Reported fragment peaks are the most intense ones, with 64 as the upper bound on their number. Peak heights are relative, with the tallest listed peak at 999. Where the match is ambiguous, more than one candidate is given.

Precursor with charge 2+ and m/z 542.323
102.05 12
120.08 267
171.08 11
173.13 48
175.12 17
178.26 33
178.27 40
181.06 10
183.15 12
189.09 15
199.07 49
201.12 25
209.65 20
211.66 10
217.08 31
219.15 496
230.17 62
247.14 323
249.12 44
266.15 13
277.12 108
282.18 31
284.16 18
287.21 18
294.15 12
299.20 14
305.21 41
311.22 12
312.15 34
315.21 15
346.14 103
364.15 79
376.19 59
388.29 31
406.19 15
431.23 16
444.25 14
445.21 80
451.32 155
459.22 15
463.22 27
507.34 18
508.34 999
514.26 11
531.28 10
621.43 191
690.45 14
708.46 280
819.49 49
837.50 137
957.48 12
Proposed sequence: VFESIGK(+304.21)
Probability correct: 98%
Modifications: a TMTpro tag on K7
Molecular formula: C44[13C]7H83N9[15N]2O14
Calculated monoisotopic mass: 1082.6297 Da
Matched intensity: 87%
Backbone bonds with an ion: 5 of 6
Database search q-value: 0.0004
Precursor neutral mass: 1082.631 Da
Peak labels:
y1 451.32
y2 508.34
y3 621.43
y4 708.46
y5 837.50
b2 247.14
b3 376.19
b4 463.22
y4-H2O 690.45
y5-H2O 819.49
b4-H2O 445.21
a2 219.15
internal SI-CO 173.13
internal ES-CO 189.09
internal ES-H2O 199.07
internal SI 201.12
internal ES 217.08
internal FE-CO 249.12
internal FE 277.12
internal FES-H2O 346.14
internal FES 364.15
imm. E 102.05
imm. F 120.08
tag ion 305.21

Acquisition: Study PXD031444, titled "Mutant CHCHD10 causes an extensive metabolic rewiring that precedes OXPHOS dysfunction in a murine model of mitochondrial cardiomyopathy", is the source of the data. The analysed material came from Mus musculus. The sample: material: heart. Digestion: trypsin. Note that the data were acquired on Orbitrap Fusion Lumos with HCD fragmentation.